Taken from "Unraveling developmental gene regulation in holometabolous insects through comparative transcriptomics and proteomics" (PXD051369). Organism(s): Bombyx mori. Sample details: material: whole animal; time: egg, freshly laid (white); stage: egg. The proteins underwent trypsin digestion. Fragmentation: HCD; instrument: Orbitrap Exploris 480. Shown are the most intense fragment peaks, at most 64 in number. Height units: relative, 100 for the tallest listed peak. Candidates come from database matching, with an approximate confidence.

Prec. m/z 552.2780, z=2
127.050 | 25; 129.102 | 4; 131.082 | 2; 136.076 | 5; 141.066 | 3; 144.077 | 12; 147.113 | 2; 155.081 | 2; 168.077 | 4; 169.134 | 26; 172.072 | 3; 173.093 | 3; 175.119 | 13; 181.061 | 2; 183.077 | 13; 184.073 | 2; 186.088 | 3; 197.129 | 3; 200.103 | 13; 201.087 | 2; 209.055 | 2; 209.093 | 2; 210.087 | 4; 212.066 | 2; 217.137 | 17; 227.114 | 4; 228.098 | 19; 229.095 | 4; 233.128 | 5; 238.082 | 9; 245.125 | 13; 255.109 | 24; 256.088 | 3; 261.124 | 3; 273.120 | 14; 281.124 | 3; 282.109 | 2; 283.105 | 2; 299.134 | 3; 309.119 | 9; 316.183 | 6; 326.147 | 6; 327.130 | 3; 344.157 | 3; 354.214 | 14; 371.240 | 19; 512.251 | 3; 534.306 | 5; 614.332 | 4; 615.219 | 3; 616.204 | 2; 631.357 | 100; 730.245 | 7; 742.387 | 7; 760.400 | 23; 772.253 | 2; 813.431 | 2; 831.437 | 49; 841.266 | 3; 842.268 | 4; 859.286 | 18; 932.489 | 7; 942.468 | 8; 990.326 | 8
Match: (+57.02)-NTAEPYPVR
How sure: 90%
Modified residues: carbamidomethylation on the N-terminus
Elemental formula: C48H74N14O16
Precursor mass error: +0.7 ppm
Intensity explained: 66%
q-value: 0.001
Observed mass: 1102.541 Da
Residues whose order the peaks leave open: P7-V8
Fragment assignments: 136.076 (immonium Y), 144.077 (a1+), 155.081 (internal-TA-H2O), 169.134 (internal-PV-CO), 172.072 (b1+), 173.093 (internal-TA), 175.119 (y1+), 183.077 (internal-AE-H2O), 197.129 (internal-PV), 201.087 (internal-AE), 233.128 (internal-PY-CO), 245.125 (a2+), 255.109 (b2-H2O+), 261.124 (internal-PY), 273.120 (b2+), 316.183 (y5++), 326.147 (b3-H2O+), 327.130 (b3-NH3+), 344.157 (b3+), 354.214 (y3-NH3+), 371.240 (y3+), 534.306 (y4+), 614.332 (y5-NH3+), 631.357 (y5+), 742.387 (y6-H2O+), 760.400 (y6+), 813.431 (y7-H2O+), 831.437 (y7+), 932.489 (y8+)